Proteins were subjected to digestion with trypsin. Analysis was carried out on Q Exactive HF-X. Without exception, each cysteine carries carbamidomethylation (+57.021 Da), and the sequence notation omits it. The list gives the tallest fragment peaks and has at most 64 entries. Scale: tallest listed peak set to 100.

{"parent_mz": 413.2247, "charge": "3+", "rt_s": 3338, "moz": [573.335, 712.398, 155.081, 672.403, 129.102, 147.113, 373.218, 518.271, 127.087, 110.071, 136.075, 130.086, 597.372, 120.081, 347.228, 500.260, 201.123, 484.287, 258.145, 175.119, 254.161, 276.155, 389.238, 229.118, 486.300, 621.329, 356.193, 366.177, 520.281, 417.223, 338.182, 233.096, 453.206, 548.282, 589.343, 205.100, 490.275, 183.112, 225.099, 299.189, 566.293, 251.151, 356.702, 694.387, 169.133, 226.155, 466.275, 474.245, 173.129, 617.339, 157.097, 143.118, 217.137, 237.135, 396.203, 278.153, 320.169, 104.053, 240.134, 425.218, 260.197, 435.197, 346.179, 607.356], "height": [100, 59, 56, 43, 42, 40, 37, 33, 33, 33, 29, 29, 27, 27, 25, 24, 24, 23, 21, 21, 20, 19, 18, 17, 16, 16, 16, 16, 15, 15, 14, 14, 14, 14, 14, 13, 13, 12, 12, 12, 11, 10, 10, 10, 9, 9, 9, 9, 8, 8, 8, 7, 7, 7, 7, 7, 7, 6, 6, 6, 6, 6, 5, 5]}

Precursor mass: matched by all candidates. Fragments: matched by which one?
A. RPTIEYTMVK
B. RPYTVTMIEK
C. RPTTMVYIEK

Choice B (RPYTVTMIEK). Ion types: b and y; matched: 2 for A, 10 for B and 5 for C.

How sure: secure, 99%
Identified fragments: Imm-M 104.053, y1-H2O+ 129.102, y1-NH3+ 130.086, Imm-Y 136.075, y1+ 147.113, b2-NH3+ 237.135, b2+ 254.161, y2-H2O+ 258.145, y2+ 276.155, int TMI 346.179, y3+ 389.238, b3+ 417.223, b7++ 425.218, a4+ 490.275, b4-H2O+ 500.260, b4+ 518.271, y4+ 520.281, a5+ 589.343, b5+ 617.339, y5+ 621.329